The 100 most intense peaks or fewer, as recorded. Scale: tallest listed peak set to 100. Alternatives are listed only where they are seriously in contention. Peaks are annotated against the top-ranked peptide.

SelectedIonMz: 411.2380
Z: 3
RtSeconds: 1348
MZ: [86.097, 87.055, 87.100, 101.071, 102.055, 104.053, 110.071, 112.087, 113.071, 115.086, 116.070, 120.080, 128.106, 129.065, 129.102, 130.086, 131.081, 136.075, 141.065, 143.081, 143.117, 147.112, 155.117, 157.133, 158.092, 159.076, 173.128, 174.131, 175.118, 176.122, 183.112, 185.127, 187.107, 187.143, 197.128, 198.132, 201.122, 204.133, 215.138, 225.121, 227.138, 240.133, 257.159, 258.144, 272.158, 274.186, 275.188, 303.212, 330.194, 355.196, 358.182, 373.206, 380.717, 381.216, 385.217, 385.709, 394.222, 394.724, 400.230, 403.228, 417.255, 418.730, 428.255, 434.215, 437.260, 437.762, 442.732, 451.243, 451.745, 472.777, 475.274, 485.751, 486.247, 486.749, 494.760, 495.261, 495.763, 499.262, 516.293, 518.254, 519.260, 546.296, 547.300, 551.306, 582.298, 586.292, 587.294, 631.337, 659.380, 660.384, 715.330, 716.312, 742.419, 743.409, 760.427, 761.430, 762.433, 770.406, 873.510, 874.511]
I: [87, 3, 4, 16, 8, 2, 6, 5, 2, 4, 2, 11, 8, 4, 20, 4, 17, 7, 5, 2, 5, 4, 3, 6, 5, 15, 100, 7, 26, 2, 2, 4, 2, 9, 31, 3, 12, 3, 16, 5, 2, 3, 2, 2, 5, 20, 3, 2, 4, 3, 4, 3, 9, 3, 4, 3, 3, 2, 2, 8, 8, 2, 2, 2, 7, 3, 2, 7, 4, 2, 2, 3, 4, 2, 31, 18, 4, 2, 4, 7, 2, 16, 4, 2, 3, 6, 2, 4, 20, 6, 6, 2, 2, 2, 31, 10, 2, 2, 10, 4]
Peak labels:
y1 +R 175.118
y2 +K 303.212
y3 +N 417.255
y4 +E 546.296
y5 +L 659.380
y5++ 330.194
y6 +T 760.427
y6++ 380.717
y7 +L 873.510
y7++ 437.260
y8++ +A 472.777
y9++ +S 516.293
b2 +TV 201.122
y1-NH3 158.092
y3-NH3 400.230
y6-H2O 742.419
y7-H2O++ 428.255
b2-H2O 183.112
a2 173.128
int SA-CO 131.081
int SA-H2O 141.065
int AL-CO 157.133
int SA 159.076
int AL 185.127
int VS 187.107
int LT-CO 187.143
int LT-H2O 197.128
int LT 215.138
int VSA-H2O 240.133
int VSA 258.144
int SAL 272.158
int SALT 373.206
Imm-L/I 86.097
Imm-N 87.055
Imm-E 102.055
Imm-R-NH3 112.087
Imm-L/I M+1 87.100
a2 M+1 174.131
y1 M+1 176.122
int LT-H2O M+1 198.132
y6++ M+1 381.216
y7++ M+1 437.762
y4 M+1 547.300
y5 M+1 660.384
y6 M+1 761.430
y6 M+2 762.433
y7 M+1 874.511
Leading candidate: TVSALTLENKR (99%)
Theoretical neutral mass: 1230.6932 Da | Explained intensity: 65% | Bond coverage: 9 of 10 | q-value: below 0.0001 | Measured neutral mass: 1230.692 Da | Residues the ladder does not order: T1-V2

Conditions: Biological source: Phaeodactylum tricornutum. The study follows the in vivo localisation of fluorescently tagged iron starvation induced proteins in the diatom Phaeodactylum tricornutum under different iron sources and iron status. A global proteomic analysis compared iron-deficient cells with iron-deficient cells exposed to the siderophore-analogue gallium-desferrichrome (Ga(III)-DFCH) to identify cellular responses to siderophores. Conditions of this sample: material: cells. For digestion, trypsin was used. The peptides were measured on Q Exactive Plus.